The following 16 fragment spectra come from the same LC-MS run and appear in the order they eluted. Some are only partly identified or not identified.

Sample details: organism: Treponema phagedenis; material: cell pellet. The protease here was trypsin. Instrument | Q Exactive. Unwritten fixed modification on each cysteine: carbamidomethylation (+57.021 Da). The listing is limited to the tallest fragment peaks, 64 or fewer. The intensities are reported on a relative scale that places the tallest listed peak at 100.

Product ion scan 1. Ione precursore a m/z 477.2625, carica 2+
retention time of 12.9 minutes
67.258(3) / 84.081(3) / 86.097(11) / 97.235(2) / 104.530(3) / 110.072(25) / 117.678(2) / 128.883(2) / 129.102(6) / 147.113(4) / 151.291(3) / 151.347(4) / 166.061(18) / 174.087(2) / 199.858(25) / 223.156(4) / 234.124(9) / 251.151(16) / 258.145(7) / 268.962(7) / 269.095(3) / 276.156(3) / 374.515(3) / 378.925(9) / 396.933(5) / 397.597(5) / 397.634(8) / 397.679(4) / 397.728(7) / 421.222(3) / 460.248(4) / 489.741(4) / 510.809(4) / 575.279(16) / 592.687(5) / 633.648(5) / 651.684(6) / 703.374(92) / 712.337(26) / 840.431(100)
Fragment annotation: 84.08 -> imm. K-NH3, 86.10 -> imm. L/I, 110.07 -> imm. H, 129.10 -> y1-H2O, 147.11 -> y1, 223.16 -> a2, 251.15 -> b2, 258.15 -> y2-H2O, 276.16 -> y2, 703.37 -> y6, 840.43 -> y7
Peptide matches: {"IHGVRDEK": "65%"}

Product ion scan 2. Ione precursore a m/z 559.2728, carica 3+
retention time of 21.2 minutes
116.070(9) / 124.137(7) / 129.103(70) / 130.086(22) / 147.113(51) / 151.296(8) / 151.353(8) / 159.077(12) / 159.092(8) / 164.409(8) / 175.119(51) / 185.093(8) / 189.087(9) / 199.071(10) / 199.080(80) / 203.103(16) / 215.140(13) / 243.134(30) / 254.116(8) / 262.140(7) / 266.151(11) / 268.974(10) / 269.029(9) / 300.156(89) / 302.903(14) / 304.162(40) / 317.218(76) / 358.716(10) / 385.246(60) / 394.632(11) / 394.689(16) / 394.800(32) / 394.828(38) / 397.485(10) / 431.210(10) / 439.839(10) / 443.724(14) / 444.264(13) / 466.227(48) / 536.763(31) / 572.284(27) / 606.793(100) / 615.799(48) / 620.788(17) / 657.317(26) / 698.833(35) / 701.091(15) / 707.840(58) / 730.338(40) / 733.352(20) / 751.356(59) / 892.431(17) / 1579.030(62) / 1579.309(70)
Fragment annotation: none
Peptide matches: none found

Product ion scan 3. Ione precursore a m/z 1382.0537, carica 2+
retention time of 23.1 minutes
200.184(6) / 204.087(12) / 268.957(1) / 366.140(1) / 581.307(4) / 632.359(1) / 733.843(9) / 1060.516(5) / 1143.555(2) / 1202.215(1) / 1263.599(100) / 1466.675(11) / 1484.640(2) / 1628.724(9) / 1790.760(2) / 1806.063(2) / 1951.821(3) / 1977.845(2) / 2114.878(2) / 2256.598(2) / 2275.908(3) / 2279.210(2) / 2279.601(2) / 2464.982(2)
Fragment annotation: none
Peptide matches: none found

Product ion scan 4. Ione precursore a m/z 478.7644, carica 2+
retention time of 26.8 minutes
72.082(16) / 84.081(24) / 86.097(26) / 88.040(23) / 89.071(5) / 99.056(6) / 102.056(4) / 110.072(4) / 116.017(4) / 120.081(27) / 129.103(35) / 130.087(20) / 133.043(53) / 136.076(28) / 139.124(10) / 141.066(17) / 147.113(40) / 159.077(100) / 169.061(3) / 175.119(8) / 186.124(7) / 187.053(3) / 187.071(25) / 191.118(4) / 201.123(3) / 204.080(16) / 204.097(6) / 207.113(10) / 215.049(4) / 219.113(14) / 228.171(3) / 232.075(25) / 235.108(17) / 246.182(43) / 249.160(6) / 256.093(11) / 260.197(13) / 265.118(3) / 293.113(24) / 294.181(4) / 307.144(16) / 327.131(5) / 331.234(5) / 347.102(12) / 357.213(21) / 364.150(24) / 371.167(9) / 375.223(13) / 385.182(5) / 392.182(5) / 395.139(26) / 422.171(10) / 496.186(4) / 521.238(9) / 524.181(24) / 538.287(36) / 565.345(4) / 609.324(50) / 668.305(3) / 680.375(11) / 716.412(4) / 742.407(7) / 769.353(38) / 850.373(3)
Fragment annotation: none
Peptide matches: not identified
Several fragments fit a peptide of similar m/z: DACAYEVK (2+), giving 147.11 -> y1, 187.07 -> b2, 246.18 -> y2, 347.10 -> b3, 375.22 -> y3, 538.29 -> y4, 609.32 -> y5, 769.35 -> y6

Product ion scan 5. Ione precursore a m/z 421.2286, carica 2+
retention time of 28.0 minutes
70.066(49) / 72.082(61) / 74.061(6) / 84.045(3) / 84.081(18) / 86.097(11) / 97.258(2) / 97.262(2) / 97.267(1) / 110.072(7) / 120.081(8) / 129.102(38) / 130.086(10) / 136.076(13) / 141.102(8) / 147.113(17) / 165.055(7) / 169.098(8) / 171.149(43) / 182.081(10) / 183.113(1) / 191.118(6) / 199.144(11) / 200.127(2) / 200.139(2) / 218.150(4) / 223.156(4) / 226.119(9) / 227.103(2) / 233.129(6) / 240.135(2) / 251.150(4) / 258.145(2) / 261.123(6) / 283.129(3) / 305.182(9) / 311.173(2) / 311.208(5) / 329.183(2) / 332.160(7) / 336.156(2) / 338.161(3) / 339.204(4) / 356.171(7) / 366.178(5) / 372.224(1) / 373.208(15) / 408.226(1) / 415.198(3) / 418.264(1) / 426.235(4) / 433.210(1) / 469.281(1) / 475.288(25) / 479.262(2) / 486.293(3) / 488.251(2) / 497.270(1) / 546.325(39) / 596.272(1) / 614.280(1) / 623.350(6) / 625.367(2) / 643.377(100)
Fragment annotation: none
Peptide matches: none found
Several fragments fit a peptide of similar m/z: VVPAGLSAK (2+), giving 147.11 -> y1, 199.14 -> b2, 218.15 -> y2, 305.18 -> y3, 418.26 -> y4, 475.29 -> y5, 546.33 -> y6, 643.38 -> y7

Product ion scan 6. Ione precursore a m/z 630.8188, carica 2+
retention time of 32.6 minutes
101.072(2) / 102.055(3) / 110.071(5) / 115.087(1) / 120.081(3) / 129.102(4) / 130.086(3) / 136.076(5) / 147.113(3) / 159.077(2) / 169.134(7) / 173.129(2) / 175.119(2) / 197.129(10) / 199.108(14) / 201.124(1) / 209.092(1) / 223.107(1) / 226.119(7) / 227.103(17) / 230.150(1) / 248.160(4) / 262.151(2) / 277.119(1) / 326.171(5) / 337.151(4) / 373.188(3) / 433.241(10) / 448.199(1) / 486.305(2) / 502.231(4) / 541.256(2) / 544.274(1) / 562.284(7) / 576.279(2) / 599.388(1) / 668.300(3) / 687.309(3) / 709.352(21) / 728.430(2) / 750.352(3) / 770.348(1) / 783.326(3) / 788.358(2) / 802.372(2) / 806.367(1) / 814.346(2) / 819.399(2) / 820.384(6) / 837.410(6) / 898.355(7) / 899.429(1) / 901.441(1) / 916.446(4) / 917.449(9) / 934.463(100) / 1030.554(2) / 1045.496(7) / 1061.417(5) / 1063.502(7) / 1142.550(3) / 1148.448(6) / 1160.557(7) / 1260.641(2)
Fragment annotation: none
Peptide matches: no confident match
Several fragments fit a peptide of similar m/z: VPEPQFEGQTK (2+), giving 147.11 -> y1, 197.13 -> b2, 248.16 -> y2, 326.17 -> b3, 433.24 -> y4, 562.28 -> y5, 709.35 -> y6, 837.41 -> y7, 934.46 -> y8, 1063.50 -> y9, 1160.56 -> y10

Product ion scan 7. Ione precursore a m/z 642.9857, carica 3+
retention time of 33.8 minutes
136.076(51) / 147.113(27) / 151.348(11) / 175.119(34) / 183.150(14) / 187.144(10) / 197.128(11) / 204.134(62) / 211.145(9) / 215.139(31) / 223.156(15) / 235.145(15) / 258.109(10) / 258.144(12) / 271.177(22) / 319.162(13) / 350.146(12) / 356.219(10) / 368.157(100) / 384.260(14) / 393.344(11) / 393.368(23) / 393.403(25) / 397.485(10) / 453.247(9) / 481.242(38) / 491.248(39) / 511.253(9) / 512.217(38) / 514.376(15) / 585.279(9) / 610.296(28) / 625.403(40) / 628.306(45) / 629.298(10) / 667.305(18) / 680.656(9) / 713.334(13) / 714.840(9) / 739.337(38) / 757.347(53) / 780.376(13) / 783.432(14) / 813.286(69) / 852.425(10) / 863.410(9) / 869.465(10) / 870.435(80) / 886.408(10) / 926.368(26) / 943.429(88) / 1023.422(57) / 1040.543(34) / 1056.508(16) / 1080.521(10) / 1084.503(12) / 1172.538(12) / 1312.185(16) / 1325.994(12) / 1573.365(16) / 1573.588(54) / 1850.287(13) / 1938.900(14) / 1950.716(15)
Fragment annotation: none
Peptide matches: unassigned

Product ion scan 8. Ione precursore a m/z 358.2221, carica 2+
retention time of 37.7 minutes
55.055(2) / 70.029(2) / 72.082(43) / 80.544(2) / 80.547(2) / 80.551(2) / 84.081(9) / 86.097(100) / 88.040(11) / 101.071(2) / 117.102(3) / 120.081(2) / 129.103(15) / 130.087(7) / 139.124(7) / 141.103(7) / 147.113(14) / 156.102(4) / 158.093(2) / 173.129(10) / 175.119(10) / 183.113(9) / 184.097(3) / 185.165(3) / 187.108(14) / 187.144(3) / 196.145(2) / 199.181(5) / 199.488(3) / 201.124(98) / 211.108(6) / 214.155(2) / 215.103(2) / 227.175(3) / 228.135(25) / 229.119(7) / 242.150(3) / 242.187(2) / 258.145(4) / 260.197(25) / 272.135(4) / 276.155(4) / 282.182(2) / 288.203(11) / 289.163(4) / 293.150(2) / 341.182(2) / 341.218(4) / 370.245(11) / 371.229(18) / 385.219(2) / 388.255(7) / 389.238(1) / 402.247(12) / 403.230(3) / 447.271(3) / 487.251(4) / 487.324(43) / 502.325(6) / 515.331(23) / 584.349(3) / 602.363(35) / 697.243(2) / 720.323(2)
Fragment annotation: none
Peptide matches: unidentified

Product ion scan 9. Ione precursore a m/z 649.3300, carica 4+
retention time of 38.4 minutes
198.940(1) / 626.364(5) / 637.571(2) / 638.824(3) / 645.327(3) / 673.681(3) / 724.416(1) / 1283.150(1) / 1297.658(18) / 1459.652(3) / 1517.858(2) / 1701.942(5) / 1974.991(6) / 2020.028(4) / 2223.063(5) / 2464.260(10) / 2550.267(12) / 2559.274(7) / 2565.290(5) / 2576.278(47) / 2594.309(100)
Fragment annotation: none
Peptide matches: unidentified

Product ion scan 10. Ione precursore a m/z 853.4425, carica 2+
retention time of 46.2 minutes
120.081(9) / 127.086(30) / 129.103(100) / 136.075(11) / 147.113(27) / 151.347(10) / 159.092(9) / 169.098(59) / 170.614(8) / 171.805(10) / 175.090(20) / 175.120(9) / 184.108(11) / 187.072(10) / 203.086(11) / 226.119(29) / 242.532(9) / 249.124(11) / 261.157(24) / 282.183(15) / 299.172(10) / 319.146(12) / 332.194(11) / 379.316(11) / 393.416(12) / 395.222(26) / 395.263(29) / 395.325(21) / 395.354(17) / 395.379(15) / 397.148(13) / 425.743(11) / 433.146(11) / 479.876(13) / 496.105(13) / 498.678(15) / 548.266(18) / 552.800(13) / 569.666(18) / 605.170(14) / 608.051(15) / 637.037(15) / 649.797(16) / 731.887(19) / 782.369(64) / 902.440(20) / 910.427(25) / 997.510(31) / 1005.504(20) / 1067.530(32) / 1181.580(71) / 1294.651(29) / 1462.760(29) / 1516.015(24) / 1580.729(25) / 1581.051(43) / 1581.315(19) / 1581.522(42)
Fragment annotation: 120.08 -> imm. F, 129.10 -> y1-H2O, 147.11 -> y1, 226.12 -> b2-H2O, 261.16 -> y2, 282.18 -> PAL internal, 299.17 -> ALN internal, 548.27 -> y5, 731.89 -> y14^2, 782.37 -> y7, 1067.53 -> y10, 1181.58 -> y11, 1294.65 -> y12, 1462.76 -> y14
Peptide matches: {"DKPALNATLSFTADNK": "98%"}
Precursor error: +1.3 ppm

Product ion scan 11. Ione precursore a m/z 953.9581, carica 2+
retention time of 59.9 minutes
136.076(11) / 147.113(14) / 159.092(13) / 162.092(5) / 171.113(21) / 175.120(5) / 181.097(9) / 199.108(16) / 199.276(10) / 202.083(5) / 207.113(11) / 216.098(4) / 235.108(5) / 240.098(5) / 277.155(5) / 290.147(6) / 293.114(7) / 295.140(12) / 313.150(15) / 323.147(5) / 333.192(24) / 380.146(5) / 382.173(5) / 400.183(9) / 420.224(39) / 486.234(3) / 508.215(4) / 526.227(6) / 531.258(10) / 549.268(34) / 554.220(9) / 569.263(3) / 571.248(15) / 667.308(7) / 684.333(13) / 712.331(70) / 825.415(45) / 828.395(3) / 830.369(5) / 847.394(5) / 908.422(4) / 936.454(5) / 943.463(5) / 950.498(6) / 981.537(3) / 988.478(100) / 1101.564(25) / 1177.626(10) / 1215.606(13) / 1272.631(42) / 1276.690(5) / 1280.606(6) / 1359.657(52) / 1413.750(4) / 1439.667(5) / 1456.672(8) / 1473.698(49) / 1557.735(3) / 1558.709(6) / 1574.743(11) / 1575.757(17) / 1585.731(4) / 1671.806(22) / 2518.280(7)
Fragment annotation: none
Peptide matches: no peptide assigned

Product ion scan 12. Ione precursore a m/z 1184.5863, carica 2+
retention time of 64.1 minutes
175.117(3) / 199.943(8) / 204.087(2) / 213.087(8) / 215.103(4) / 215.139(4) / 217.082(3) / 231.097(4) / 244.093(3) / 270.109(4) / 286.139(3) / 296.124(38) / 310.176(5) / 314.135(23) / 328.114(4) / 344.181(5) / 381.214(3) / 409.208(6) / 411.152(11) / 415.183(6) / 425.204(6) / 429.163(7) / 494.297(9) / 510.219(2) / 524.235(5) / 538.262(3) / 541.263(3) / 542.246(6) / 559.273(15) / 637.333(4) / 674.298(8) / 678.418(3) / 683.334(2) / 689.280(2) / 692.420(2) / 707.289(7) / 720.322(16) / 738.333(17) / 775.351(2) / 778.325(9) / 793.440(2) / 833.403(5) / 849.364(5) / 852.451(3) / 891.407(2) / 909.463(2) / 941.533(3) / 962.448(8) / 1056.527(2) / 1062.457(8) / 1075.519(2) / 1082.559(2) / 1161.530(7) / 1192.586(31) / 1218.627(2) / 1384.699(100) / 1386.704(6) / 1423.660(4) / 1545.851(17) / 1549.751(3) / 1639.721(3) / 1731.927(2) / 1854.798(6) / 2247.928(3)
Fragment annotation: none
Peptide matches: not identified

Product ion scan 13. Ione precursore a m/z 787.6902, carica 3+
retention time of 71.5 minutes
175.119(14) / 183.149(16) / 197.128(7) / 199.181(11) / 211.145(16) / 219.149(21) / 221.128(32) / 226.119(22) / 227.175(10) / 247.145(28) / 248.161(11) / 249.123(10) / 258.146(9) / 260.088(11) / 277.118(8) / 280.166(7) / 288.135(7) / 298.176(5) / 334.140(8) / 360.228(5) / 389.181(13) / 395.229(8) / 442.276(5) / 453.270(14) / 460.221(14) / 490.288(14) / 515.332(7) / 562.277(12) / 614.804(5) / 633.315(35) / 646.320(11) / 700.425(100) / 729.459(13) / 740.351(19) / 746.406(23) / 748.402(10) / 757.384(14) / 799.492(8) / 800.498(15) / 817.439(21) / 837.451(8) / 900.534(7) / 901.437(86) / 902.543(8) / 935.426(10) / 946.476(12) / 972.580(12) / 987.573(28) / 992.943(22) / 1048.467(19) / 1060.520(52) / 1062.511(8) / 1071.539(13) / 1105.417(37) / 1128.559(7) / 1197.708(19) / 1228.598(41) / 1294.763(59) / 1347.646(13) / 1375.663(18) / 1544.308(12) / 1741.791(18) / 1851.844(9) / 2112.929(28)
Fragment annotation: none
Peptide matches: none found
Several fragments fit a peptide of similar m/z: VFLPQYACSPPLSTVPILETK (3+), giving 247.15 -> b2, 248.16 -> y2, 360.23 -> b3, 490.29 -> y4, 700.43 -> y6, 748.40 -> b6, 799.49 -> y7, 987.57 -> y9, 1197.71 -> y11, 1294.76 -> y12

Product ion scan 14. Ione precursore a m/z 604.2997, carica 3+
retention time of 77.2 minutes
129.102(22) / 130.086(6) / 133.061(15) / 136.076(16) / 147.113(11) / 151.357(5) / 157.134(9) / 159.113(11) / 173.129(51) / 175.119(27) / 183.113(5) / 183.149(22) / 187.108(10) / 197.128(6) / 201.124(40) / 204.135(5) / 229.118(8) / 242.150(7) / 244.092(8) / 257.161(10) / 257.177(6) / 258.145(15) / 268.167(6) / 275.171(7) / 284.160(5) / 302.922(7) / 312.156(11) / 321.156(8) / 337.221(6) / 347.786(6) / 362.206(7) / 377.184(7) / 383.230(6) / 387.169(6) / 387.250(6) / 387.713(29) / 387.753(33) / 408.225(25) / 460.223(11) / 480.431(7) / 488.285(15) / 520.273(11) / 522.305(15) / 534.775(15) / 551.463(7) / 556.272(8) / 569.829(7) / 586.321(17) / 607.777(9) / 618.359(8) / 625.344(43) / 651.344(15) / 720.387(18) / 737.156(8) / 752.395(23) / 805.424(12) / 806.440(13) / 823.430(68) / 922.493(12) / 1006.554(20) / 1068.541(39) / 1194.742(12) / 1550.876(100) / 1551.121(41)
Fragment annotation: none
Peptide matches: no reliable match

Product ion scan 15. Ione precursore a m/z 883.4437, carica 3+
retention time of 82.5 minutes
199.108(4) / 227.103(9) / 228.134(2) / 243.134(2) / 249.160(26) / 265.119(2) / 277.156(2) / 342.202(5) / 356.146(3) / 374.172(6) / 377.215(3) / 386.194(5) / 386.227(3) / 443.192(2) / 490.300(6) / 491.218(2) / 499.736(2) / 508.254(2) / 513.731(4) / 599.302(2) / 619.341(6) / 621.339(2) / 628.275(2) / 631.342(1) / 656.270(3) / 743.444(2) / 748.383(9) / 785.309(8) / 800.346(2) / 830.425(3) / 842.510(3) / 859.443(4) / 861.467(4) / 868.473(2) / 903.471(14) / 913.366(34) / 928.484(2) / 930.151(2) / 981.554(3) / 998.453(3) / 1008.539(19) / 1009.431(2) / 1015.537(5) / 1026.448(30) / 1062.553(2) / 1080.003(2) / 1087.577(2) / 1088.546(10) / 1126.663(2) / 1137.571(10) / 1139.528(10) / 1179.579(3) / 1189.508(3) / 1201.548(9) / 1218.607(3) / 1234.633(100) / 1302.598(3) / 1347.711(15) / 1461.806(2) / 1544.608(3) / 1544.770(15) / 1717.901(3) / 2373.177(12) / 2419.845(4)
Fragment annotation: none
Peptide matches: no peptide assigned
Several fragments fit a peptide of similar m/z: YIPEEYHEQLIPEFLEELTTR (3+), giving 277.16 -> b2, 377.22 -> y3, 490.30 -> y4, 619.34 -> y5, 748.38 -> y6, 861.47 -> y7, 1008.54 -> y8, 1234.63 -> y10, 1302.60 -> b10, 1347.71 -> y11, 1717.90 -> y14

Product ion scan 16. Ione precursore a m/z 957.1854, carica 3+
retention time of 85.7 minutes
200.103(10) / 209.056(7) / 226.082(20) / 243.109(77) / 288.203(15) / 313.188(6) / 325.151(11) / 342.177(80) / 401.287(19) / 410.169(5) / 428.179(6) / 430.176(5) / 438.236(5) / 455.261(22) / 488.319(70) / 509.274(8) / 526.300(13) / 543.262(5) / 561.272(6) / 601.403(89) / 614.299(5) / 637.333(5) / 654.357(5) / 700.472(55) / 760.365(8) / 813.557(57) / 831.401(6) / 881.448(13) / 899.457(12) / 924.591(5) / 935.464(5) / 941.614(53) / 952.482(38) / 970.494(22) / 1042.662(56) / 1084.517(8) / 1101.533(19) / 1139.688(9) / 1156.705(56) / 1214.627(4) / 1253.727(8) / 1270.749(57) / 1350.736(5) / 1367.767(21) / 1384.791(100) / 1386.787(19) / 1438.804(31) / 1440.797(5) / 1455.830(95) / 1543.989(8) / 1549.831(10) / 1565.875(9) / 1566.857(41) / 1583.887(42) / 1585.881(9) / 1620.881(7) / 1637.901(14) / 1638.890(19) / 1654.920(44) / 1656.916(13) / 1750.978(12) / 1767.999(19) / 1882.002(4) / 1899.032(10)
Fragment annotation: none
Peptide matches: unidentified
Several fragments fit a peptide of similar m/z: NQVLAQSGTAMLAQANNNTQLVLSLLR (3+), giving 243.11 -> b2, 288.20 -> y2, 342.18 -> b3, 401.29 -> y3, 455.26 -> b4, 488.32 -> y4, 526.30 -> b5, 601.40 -> y5, 654.36 -> b6, 700.47 -> y6, 813.56 -> y7, 899.46 -> b9, 941.61 -> y8, 970.49 -> b10, 1042.66 -> y9, 1101.53 -> b11, 1156.71 -> y10, 1214.63 -> b12, 1270.75 -> y11, 1384.79 -> y12, 1455.83 -> y13, 1583.89 -> y14, 1654.92 -> y15, 1768.00 -> y16